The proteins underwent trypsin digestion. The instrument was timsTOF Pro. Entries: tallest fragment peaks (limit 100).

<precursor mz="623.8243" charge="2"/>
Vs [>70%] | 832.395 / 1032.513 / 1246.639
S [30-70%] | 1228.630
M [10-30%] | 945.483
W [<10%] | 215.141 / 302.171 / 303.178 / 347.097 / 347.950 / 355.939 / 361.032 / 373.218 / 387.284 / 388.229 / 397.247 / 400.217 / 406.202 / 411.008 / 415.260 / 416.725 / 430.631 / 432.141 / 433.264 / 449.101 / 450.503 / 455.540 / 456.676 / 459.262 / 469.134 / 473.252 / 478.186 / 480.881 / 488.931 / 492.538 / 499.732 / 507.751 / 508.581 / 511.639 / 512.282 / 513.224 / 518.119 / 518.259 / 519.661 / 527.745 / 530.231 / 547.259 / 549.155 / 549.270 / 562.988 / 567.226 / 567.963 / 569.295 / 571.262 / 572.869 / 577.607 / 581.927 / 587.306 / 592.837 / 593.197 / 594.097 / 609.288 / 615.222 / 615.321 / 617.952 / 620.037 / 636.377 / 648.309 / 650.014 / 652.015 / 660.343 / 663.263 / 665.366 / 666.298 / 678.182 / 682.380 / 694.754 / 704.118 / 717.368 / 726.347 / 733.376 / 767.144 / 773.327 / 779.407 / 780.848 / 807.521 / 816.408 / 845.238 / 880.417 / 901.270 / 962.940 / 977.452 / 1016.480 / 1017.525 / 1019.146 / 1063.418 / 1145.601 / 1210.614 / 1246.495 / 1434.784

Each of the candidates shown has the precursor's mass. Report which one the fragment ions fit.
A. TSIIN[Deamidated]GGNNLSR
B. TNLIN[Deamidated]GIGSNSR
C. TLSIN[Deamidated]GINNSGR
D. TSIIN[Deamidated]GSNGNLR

Choice C, TLSIN[Deamidated]GINNSGR.

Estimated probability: 99%
Annotated peaks:
1246.639	prec
832.395	y8
1032.513	y10
945.483	y9
660.343	y6
547.259	y5
473.252	y9 2+
717.368	y7
302.171	b3
507.751	y10-H2O 2+
587.306	b6
569.295	b6-H2O
682.380	b7-H2O
415.260	b4
397.247	b4-H2O
530.231	y5-NH3
615.321	prec-NH3 2+
512.282	b5-H2O
1145.601	y11
215.141	b2